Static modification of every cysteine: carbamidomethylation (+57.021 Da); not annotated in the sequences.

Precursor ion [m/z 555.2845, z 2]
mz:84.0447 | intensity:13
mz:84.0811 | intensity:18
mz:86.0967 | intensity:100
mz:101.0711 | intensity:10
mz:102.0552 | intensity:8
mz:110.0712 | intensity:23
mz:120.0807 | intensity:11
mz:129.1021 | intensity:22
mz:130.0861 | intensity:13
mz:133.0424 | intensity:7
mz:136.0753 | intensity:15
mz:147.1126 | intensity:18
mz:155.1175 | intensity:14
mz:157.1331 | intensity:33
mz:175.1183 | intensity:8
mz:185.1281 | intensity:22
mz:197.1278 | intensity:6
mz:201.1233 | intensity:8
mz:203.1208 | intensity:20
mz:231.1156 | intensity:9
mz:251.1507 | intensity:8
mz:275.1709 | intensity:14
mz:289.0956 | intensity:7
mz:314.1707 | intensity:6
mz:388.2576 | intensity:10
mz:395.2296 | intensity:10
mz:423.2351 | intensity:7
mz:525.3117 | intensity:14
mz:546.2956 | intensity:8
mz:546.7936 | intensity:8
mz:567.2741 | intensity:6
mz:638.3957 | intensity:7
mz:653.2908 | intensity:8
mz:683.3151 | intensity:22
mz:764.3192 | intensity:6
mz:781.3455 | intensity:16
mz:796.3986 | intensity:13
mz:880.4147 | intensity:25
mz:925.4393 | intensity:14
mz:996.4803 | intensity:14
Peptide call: LAEICQTFK
Confidence: firm, 99%
Also possible: nothing close
Formula: C49H80N12O15S | Theoretical neutral mass: 1108.5587 Da | Error: -3.8 ppm | Explained intensity: 60% | Bond coverage: 6 of 8 | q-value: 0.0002 | Measured neutral mass: 1108.554 Da | Order not fixed by the main ion series: C5-Q6, T7-F8
Ions assigned:
* 86.10 = immonium L/I
* 157.13 = a2
* 129.10 = y1-H2O
* 185.13 = b2
* 683.32 = y5
* 84.08 = immonium K-NH3
* 147.11 = y1
* 996.48 = y8
* 925.44 = y7
* 130.09 = y1-NH3
* 796.40 = y6
* 84.04 = immonium E-H2O
* 120.08 = immonium F
* 101.07 = immonium Q
* 395.23 = y3
* 102.06 = immonium E
* 133.04 = immonium C(cam)
* 289.10 = internal CQ
* 314.17 = b3

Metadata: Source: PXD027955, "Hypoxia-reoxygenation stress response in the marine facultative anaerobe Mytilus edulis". Sample organism: Mytilus edulis. The sample: material: digestive gland mitochondria; extract: phosphoprotein enrichment; treatment: hypoxia-reoxygenation (10 min anoxia, 15 min reoxygenation). Digestion: trypsin. Run on Q Exactive.